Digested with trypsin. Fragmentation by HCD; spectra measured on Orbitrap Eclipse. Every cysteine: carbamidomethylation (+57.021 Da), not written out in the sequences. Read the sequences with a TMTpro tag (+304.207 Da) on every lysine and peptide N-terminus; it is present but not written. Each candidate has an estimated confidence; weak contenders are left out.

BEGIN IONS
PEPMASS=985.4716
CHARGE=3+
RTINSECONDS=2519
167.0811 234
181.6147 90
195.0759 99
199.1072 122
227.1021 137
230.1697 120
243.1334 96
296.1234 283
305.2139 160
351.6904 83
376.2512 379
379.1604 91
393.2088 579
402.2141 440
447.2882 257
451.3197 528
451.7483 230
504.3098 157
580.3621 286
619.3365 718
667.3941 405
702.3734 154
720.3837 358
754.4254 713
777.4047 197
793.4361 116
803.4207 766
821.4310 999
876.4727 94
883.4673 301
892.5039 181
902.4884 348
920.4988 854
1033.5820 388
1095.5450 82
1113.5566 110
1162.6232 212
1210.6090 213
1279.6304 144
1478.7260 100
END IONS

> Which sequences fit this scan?
AAGDTTVIENSDVS(ph)PETESSEK
Confidence: 98%

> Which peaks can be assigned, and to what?
199.1072 internal-PE-CO | 227.1021 internal-PE | 243.1334 internal-IE | 305.2139 intact tag | 376.2512 b1 | 447.2882 b2 | 451.3197 y1 | 504.3098 b3 | 580.3621 y2 | 619.3365 b4 | 667.3941 y3 | 702.3734 b5-H2O | 720.3837 b5 | 754.4254 y4 | 793.4361 a6 | 803.4207 b6-H2O | 821.4310 b6 | 883.4673 y5 | 892.5039 a7 | 902.4884 b7-H2O | 920.4988 b7 | 1033.5820 b8 | 1095.5450 y7-H2O | 1113.5566 y7 | 1162.6232 b9 | 1210.6090 y8 | 1279.6304 y9-H3PO4 | 1478.7260 b12

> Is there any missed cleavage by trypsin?
No, none.

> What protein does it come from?
Kinectin (KTN1, Q86UP2), residues 1300 to 1321.

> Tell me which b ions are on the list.
b1, b2, b3, b4, b5, b6, b7, b8, b9 and b12.

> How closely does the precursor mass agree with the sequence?
Taking 985.4719 as the calculated m/z, the error equals -0.3 ppm.